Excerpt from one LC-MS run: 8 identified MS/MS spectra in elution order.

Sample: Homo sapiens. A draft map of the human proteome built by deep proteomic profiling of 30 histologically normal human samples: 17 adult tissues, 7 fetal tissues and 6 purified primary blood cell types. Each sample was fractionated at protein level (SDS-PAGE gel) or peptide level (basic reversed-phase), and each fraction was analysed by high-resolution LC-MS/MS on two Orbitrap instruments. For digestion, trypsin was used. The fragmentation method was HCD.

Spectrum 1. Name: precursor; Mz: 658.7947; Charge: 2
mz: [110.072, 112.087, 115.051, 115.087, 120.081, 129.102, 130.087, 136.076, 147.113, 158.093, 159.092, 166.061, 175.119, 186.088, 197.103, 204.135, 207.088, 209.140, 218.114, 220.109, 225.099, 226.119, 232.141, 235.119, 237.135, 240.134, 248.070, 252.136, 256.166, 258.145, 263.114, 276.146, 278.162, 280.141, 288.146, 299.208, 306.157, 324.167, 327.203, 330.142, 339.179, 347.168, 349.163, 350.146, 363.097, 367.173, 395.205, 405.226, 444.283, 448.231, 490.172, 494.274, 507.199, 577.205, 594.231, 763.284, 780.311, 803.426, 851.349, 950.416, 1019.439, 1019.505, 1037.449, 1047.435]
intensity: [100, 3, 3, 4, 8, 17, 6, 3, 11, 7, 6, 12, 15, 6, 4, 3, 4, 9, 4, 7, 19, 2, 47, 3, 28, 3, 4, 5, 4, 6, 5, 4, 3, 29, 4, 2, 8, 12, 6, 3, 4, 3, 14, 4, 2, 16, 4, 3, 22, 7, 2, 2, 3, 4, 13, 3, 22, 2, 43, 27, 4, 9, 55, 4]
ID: [+43.0058]-VHSVAWSC[+57.0215]DGR, 99%
Stretches of unproven order: V1-H2
Peak identities: [(110.072, "immonium H"), (112.087, "immonium R-NH3"), (115.087, "a1"), (158.093, "y1-NH3"), (159.092, "immonium W"), (175.119, "y1"), (197.103, "int HS-CO"), (207.088, "int HS-H2O"), (225.099, "int HS"), (232.141, "y2"), (240.134, "int SVA-H2O"), (248.070, "int SC[+57.0215]"), (258.145, "int SVA"), (280.141, "b2"), (306.157, "int HSV-H2O"), (324.167, "int HSV"), (330.142, "y3-NH3"), (339.179, "a3"), (347.168, "y3"), (349.163, "b3-H2O"), (363.097, "int SC[+57.0215]D"), (367.173, "b3"), (395.205, "int HSVA"), (448.231, "b4-H2O"), (490.172, "y4-NH3"), (507.199, "y4"), (577.205, "y5-NH3"), (594.231, "y5"), (763.284, "y6-NH3"), (780.311, "y6"), (851.349, "y7"), (950.416, "y8"), (1019.439, "y9-H2O"), (1037.449, "y9")]

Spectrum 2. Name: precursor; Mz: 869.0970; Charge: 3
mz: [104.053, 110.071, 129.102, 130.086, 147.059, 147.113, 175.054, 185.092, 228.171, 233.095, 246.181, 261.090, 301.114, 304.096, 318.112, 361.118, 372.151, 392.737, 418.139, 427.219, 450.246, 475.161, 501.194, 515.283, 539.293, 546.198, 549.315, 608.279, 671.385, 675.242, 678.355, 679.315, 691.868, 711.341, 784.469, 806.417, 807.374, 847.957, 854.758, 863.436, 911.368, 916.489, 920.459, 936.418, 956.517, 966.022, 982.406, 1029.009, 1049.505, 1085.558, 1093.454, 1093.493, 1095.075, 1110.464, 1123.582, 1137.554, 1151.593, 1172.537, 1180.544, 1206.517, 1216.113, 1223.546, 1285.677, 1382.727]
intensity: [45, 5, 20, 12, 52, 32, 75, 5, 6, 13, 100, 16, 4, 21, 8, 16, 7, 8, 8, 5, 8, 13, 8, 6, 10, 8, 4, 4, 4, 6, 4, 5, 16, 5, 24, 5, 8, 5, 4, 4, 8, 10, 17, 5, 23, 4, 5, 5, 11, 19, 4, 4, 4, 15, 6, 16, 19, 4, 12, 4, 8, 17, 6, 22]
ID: [+43.0058]-MEGGGAEVHAQLPSLEGDLRGPDVK, 99%
Stretches of unproven order: S14-L15, G21-D23
Peak identities: [(104.053, "immonium M"), (110.071, "immonium H"), (129.102, "y1-H2O"), (130.086, "y1-NH3"), (147.059, "a1"), (147.113, "y1"), (175.054, "b1"), (185.092, "int PS"), (228.171, "y2-H2O"), (246.181, "y2"), (301.114, "int EGGG"), (304.096, "b2"), (361.118, "b3"), (392.737, "y7++"), (418.139, "b4"), (427.219, "int PSLE"), (450.246, "y8++"), (475.161, "b5"), (515.283, "y5"), (546.198, "b6"), (671.385, "y6"), (675.242, "b7"), (691.868, "y13++"), (784.469, "y7"), (847.957, "y16++"), (911.368, "b9"), (916.489, "y17++"), (956.517, "y9"), (966.022, "y18++"), (982.406, "b10"), (1085.558, "y10"), (1110.464, "b11"), (1151.593, "y23++"), (1180.544, "b23++"), (1206.517, "b12-NH3"), (1216.113, "y24++"), (1223.546, "b12"), (1285.677, "y12"), (1382.727, "y13")]

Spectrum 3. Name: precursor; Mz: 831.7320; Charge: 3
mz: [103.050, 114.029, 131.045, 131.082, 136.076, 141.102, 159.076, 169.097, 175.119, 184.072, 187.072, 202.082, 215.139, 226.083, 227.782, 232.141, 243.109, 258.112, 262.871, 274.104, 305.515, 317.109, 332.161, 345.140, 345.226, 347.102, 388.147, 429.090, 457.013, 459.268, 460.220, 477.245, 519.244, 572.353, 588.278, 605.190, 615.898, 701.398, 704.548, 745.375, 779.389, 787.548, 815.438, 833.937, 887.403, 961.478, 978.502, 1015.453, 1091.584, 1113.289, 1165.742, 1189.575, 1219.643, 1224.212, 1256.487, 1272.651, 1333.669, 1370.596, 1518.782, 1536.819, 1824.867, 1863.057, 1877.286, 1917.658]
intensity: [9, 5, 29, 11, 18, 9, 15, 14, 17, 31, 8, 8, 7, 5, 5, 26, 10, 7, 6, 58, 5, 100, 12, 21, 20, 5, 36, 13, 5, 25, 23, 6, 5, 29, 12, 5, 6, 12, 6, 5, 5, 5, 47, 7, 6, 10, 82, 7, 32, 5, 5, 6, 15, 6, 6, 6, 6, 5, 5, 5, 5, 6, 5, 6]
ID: [+43.0058]-SADAPAYQQGQNQLYNELNLGR, 99%
Stretches of unproven order: P5-N12
Peak identities: [(103.050, "a1"), (131.045, "b1"), (136.076, "immonium Y"), (141.102, "int AP-CO"), (159.076, "int AD-CO"), (169.097, "int AP"), (175.119, "y1"), (184.072, "b2-H2O"), (187.072, "int AD"), (202.082, "b2"), (232.141, "y2"), (243.109, "int QN"), (317.109, "b3"), (332.161, "int PAY"), (345.226, "y3"), (388.147, "b4"), (459.268, "y4"), (460.220, "int PAYQ"), (572.353, "y5"), (588.278, "int PAYQQ"), (701.398, "y6"), (815.438, "y7"), (961.478, "y8-NH3"), (978.502, "y8"), (1091.584, "y9"), (1219.643, "y10")]

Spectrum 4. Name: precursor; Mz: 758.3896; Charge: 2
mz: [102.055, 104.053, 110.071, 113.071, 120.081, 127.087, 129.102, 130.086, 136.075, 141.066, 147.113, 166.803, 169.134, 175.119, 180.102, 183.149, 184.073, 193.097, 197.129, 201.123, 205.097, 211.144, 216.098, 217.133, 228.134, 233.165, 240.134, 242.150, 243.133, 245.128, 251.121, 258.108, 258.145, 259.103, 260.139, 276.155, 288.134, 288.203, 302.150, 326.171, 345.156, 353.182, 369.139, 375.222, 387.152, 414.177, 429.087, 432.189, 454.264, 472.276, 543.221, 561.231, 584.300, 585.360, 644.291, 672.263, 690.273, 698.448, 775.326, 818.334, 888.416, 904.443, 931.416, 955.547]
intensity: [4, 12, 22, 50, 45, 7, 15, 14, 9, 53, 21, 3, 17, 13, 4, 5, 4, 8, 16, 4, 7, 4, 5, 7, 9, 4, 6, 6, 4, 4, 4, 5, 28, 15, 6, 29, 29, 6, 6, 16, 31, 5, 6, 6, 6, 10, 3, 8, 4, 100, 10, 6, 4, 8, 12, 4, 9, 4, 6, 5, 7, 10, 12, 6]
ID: [+43.0058]-PFGSEEQLLPVEK, 99%
Stretches of unproven order: none
Peak identities: [(102.055, "immonium E"), (113.071, "a1"), (120.081, "immonium F"), (129.102, "y1-H2O"), (130.086, "y1-NH3"), (141.066, "b1"), (147.113, "y1"), (169.134, "int PV-CO"), (183.149, "int LP-CO"), (197.129, "int PV"), (205.097, "int FG"), (211.144, "int LP"), (242.150, "int QL"), (258.108, "int EQ"), (258.145, "y2-H2O"), (260.139, "a2"), (276.155, "y2"), (288.134, "b2"), (326.171, "int PVE"), (345.156, "b3"), (369.139, "int EEQ-H2O"), (375.222, "y3"), (387.152, "int EEQ"), (414.177, "b4-H2O"), (432.189, "b4"), (454.264, "y4-H2O"), (472.276, "y4"), (543.221, "b5-H2O"), (561.231, "b5"), (585.360, "y5"), (672.263, "b6-H2O"), (690.273, "b6"), (698.448, "y6"), (818.334, "b7"), (931.416, "b8"), (955.547, "y8")]

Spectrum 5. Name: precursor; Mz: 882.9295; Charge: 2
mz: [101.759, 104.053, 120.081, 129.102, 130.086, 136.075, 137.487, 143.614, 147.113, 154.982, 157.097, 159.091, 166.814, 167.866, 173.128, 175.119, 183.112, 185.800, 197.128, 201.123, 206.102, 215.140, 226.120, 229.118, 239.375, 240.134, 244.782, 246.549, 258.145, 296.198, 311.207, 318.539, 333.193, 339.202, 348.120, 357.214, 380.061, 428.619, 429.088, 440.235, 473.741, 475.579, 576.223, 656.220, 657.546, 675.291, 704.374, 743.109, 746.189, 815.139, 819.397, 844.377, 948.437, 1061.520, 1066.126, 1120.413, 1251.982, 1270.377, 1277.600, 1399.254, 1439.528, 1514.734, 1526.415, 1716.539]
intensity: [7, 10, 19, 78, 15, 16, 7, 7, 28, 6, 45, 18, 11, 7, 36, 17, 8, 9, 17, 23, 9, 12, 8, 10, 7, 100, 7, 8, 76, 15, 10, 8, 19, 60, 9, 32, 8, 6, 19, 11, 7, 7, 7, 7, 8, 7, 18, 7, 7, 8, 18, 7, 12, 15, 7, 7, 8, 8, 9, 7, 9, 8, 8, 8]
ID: [+43.0058]-LTVMTDLEDKNEWK, 99%
Stretches of unproven order: T5-D6, K10-E12
Peak identities: [(104.053, "immonium M"), (129.102, "a1"), (130.086, "y1-NH3"), (147.113, "y1"), (157.097, "b1"), (159.091, "immonium W"), (173.128, "int TV-CO"), (183.112, "int TV-H2O"), (201.123, "int TV"), (229.118, "int DL"), (240.134, "b2-H2O"), (258.145, "b2"), (333.193, "y2"), (339.202, "b3-H2O"), (348.120, "int MTD"), (357.214, "b3"), (704.374, "y5"), (819.397, "y6"), (948.437, "y7"), (1061.520, "y8"), (1277.600, "y10")]

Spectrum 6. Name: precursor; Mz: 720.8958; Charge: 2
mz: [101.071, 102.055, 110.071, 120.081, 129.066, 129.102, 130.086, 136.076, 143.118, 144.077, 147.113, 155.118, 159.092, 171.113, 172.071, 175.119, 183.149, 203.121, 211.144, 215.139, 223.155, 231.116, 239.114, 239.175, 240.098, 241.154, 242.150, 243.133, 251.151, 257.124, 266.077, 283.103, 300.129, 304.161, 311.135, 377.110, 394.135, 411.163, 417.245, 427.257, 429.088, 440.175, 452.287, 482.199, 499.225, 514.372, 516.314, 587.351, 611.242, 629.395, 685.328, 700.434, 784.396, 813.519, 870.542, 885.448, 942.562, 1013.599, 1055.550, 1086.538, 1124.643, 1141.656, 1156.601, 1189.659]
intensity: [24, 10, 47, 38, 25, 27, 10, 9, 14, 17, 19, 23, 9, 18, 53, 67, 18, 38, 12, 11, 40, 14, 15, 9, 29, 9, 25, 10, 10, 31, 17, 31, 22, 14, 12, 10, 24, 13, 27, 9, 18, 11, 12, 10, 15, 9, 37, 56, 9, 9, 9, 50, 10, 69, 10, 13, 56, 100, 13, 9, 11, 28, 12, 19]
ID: [+43.0058]-QQQAELLAVIER, 99%
Stretches of unproven order: none
Peak identities: [(101.071, "immonium Q"), (102.055, "immonium E"), (143.118, "int AV-CO"), (144.077, "a1"), (171.113, "int AV"), (172.071, "b1"), (175.119, "y1"), (215.139, "int EL-CO"), (243.133, "int EL"), (257.124, "int QQ"), (283.103, "b2-NH3"), (300.129, "b2"), (304.161, "y2"), (411.163, "b3-NH3"), (417.245, "y3"), (427.257, "int AELL"), (482.199, "b4-NH3"), (499.225, "b4"), (516.314, "y4"), (587.351, "y5"), (611.242, "b5-NH3"), (700.434, "y6"), (813.519, "y7"), (942.562, "y8"), (1013.599, "y9"), (1141.656, "y10")]

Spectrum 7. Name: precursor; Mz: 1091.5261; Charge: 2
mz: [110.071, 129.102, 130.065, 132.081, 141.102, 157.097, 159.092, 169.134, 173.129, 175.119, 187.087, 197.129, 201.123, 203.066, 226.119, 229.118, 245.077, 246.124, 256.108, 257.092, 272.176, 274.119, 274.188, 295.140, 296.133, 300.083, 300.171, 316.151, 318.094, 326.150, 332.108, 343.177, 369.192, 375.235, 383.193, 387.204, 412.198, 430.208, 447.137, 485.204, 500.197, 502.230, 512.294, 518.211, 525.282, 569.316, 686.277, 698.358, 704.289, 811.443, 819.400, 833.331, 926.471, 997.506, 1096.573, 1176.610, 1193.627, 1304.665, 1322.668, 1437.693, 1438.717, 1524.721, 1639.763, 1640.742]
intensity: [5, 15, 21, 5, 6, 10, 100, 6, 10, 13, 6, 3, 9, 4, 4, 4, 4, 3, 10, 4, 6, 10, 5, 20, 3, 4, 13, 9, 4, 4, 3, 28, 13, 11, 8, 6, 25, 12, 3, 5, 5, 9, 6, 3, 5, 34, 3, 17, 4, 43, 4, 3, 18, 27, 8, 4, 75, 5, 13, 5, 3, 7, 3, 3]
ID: [+43.0058]-LWSLDSDEPVADIEGHTVR, 99%
Stretches of unproven order: none
Peak identities: [(110.071, "immonium H"), (129.102, "a1"), (157.097, "b1"), (159.092, "immonium W"), (169.134, "int PV-CO"), (173.129, "int SL-CO"), (175.119, "y1"), (197.129, "int PV"), (201.123, "int SL"), (203.066, "int DS"), (229.118, "int LD"), (245.077, "int DE"), (246.124, "int WS-CO"), (256.108, "int WS-H2O"), (274.119, "int WS"), (274.188, "y2"), (296.133, "int GHT"), (300.083, "int DSD-H2O"), (316.151, "int SLD"), (318.094, "int DSD"), (332.108, "int SDE"), (343.177, "b2"), (369.192, "int WSL-H2O"), (375.235, "y3"), (383.193, "int PVAD"), (387.204, "int WSL"), (412.198, "b3-H2O"), (430.208, "b3"), (447.137, "int DSDE"), (502.230, "int WSLD"), (512.294, "y4"), (525.282, "b4-H2O"), (569.316, "y5"), (698.358, "y6"), (811.443, "y7"), (926.471, "y8"), (997.506, "y9"), (1096.573, "y10"), (1176.610, "y11-NH3"), (1193.627, "y11"), (1304.665, "y12-H2O"), (1322.668, "y12"), (1437.693, "y13"), (1524.721, "y14"), (1639.763, "y15")]

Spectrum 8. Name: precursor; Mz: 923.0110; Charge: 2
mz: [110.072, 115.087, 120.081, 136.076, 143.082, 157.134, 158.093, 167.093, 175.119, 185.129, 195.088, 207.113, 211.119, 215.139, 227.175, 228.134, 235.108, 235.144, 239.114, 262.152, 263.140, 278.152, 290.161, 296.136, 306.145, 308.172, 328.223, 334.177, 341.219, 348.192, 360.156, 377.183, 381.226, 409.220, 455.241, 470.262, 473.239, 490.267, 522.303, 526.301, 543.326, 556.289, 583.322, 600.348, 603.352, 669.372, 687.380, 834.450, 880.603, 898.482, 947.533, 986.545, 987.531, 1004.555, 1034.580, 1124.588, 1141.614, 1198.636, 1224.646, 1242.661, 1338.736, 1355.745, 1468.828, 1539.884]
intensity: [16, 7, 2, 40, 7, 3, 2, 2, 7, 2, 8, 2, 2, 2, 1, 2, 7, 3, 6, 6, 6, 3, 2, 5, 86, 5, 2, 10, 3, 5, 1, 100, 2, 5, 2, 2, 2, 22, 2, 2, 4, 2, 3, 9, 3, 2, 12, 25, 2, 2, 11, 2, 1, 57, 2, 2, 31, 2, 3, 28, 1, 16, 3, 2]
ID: [+43.0058]-VYAILTHGIFSGPAISR, 90%
Stretches of unproven order: P13-I15
Peak identities: [(110.072, "immonium H"), (115.087, "a1"), (120.081, "immonium F"), (136.076, "immonium Y"), (143.082, "b1"), (157.134, "int AI-CO"), (158.093, "y1-NH3"), (167.093, "int HG-CO"), (175.119, "y1"), (185.129, "int AI"), (195.088, "int HG"), (207.113, "int YA-CO"), (211.119, "int TH-CO"), (215.139, "int LT"), (227.175, "int IL"), (235.108, "int YA"), (239.114, "int TH"), (262.152, "y2"), (278.152, "a2"), (296.136, "int THG"), (306.145, "b2"), (308.172, "int HGI"), (328.223, "int ILT"), (348.192, "int YAI"), (377.183, "b3"), (409.220, "int LTHG"), (455.241, "int HGIF"), (490.267, "b4"), (526.301, "y5-NH3"), (543.326, "y5"), (583.322, "y6-NH3"), (600.348, "y6"), (603.352, "b5"), (669.372, "y7-H2O"), (687.380, "y7"), (834.450, "y8"), (898.482, "b8"), (947.533, "y9"), (986.545, "y10-H2O"), (987.531, "y10-NH3"), (1004.555, "y10"), (1124.588, "y11-NH3"), (1141.614, "y11"), (1224.646, "y12-H2O"), (1242.661, "y12"), (1355.745, "y13"), (1468.828, "y14")]